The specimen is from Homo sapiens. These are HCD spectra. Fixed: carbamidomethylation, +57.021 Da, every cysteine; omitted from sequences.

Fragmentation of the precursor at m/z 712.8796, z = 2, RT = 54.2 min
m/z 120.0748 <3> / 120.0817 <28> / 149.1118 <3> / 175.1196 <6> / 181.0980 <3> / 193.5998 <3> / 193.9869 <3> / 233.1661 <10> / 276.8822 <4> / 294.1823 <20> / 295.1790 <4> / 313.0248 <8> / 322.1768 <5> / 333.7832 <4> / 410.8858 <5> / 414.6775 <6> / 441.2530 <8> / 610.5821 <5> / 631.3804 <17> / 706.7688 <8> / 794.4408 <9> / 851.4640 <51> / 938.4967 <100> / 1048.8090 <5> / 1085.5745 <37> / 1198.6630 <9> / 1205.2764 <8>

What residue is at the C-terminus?
That is arginine (R).

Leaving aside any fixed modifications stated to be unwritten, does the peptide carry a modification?
None to report.

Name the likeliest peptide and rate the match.
  EPLFSGYIETLR [99%]

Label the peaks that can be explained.
175.12 -> y1; 631.38 -> y5; 794.44 -> y6; 851.46 -> y7; 938.50 -> y8; 1085.57 -> y9; 1198.66 -> y10; 322.18 -> b3-H2O; 120.08 -> immonium F

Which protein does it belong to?
Keratin, type II cuticular Hb5 (KRT85, P78386), residues 169 to 180.

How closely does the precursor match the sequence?
That is an error of +7.0 ppm, since the calculated m/z is 712.8746.

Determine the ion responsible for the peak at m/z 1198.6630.
Assignment for m/z 1198.6630: y10, i.e. the last 10 residues (LFSGYIETLR), charge 1+.